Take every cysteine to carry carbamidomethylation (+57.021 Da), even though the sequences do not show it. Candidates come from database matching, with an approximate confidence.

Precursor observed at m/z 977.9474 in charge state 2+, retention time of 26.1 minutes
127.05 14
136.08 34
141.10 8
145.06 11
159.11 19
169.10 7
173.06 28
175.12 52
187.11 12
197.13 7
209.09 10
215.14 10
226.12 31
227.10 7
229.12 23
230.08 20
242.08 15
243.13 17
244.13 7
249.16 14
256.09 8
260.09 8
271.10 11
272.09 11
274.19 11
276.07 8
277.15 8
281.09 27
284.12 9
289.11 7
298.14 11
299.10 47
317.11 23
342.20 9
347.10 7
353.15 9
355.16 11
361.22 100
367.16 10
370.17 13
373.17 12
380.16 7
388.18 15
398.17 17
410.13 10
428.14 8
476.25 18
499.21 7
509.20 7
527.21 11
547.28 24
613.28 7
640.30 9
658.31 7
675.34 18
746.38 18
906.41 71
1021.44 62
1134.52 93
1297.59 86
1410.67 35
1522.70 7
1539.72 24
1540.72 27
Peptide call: GDGSVELYLDCAQADSVR (high, 99%)
Modified residues: only the fixed ones | Chemical formula: C80H127N23O32S | Precursor mass error: +3.3 ppm | Protein's organism: Mus musculus | Neutral mass: 1953.880 Da
Identified fragments:
y3: 361.22
y10: 1134.52
y11: 1297.59
y8: 906.41
y9: 1021.44
y1: 175.12
b4-H2O: 299.10
y12: 1410.67
immonium Y: 136.08
internal-GSV-H2O: 226.12
b2: 173.06
y13+i: 1540.72
y5: 547.28
y13: 1539.72
internal-VE: 229.12
b4: 317.11
b3: 230.08
internal-SV-CO: 159.11
y6: 675.34
y7: 746.38
y4: 476.25
internal-EL: 243.13
b5-H2O: 398.17
internal-DGS-H2O: 242.08
internal-LY-CO: 249.16
internal-GSVE: 373.17
internal-SV: 187.11
y2: 274.19
a2: 145.06
b6-H2O: 527.21
internal-EL-CO: 215.14
b7-H2O: 640.30
internal-VEL: 342.20
internal-DC: 276.07
internal-DGS: 260.09
internal-LY: 277.15
a4: 289.11
internal-DCA: 347.10
internal-GSV: 244.13
internal-SV-H2O: 169.10
b7: 658.31
y13-NH3: 1522.70

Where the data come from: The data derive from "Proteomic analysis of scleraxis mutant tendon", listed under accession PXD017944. Derived from Mus musculus. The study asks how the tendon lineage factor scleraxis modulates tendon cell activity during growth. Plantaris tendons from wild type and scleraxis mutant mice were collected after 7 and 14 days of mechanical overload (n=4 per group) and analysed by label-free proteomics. Sample conditions: material: plantaris tendon; genotype: wild type; treatment: mechanical overload; time: 14 days overload; extract: 4 M guanidine-HCl soluble fraction. Protease: trypsin. For these measurements the instrument was Q Exactive.